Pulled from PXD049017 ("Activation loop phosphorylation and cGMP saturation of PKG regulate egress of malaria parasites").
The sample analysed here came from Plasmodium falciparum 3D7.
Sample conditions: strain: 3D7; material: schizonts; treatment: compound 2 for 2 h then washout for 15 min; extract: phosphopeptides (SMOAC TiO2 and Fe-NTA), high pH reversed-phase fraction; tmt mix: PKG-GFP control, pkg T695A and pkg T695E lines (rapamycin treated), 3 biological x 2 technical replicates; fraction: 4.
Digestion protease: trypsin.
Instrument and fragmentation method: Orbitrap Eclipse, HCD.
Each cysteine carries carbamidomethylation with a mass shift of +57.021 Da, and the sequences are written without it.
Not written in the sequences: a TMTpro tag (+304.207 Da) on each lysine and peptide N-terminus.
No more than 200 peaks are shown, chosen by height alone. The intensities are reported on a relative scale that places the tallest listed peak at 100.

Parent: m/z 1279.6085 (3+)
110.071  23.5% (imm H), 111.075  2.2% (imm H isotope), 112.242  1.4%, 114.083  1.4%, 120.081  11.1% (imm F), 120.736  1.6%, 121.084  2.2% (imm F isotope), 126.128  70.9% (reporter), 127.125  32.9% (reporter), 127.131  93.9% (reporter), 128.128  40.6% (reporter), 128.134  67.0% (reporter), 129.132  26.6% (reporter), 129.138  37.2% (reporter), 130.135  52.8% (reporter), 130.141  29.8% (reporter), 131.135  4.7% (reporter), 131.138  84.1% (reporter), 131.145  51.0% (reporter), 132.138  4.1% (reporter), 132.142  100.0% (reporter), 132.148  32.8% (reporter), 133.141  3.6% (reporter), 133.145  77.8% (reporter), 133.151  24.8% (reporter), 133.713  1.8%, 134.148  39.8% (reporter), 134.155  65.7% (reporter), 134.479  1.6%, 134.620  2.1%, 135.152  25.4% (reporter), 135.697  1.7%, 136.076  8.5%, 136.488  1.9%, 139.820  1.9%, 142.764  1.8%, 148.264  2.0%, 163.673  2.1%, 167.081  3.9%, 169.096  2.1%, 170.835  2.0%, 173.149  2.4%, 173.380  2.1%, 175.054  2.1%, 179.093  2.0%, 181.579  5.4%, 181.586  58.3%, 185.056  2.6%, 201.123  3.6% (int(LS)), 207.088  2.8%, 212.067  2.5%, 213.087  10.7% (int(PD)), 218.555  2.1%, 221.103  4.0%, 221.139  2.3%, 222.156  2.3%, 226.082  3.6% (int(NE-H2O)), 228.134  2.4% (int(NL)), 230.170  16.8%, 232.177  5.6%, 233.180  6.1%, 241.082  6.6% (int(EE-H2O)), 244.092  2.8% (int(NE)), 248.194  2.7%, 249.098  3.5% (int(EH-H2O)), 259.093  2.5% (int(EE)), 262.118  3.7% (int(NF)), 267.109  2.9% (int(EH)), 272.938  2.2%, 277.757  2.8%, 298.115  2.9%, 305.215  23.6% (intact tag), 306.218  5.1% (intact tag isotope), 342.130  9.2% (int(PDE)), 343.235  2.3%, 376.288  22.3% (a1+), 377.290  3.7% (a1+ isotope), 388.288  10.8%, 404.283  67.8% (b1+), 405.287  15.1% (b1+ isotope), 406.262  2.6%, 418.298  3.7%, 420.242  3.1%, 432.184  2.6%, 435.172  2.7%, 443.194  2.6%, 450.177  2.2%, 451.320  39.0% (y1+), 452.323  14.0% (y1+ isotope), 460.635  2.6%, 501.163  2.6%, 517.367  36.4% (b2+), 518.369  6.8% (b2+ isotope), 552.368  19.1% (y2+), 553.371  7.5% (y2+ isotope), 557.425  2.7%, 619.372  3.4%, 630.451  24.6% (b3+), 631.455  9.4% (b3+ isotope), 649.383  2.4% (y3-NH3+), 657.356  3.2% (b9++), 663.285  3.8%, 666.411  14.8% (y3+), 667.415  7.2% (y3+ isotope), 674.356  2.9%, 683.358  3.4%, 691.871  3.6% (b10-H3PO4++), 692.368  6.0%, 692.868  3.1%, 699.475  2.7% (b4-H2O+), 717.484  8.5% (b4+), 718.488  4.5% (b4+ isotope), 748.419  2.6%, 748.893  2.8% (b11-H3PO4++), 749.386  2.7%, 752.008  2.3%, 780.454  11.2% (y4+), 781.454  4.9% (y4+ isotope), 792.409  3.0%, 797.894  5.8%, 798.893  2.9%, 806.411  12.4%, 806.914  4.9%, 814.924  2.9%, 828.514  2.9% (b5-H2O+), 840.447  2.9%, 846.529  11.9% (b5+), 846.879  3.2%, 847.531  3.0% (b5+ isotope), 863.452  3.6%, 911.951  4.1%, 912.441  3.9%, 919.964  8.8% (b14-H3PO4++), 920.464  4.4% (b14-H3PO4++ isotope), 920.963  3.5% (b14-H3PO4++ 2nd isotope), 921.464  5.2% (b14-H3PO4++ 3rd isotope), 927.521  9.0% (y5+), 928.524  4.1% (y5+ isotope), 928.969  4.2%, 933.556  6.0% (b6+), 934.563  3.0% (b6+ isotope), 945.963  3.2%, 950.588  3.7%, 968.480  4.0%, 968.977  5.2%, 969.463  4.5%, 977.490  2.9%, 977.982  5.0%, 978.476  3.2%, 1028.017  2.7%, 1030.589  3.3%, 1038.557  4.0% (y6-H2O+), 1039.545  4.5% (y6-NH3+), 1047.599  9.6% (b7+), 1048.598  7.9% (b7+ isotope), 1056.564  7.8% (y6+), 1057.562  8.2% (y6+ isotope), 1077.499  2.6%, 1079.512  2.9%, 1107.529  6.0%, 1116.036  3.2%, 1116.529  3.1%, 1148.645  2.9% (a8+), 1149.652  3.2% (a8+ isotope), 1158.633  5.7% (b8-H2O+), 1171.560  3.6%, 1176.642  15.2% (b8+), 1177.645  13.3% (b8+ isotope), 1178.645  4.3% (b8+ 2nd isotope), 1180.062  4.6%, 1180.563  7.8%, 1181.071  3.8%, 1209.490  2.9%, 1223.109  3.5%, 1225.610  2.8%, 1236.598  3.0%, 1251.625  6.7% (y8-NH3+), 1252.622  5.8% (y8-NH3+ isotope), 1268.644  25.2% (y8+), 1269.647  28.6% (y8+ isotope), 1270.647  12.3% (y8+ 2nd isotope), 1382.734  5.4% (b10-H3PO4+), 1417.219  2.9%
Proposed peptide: VILSESNEHS[+79.9663]NNLDNFEEIPDEFNNTK
Match confidence: high, 99%
Calculated mass: 3835.8075 Da
Backbone bonds with an ion: 16 of 26
Source protein: Vacuolar protein sorting-associated protein 9, putative (PF3D7_0815800, Q8IAZ5)
Protein positions: 851-877
Stretches of unproven order: S10-I19, P20-D21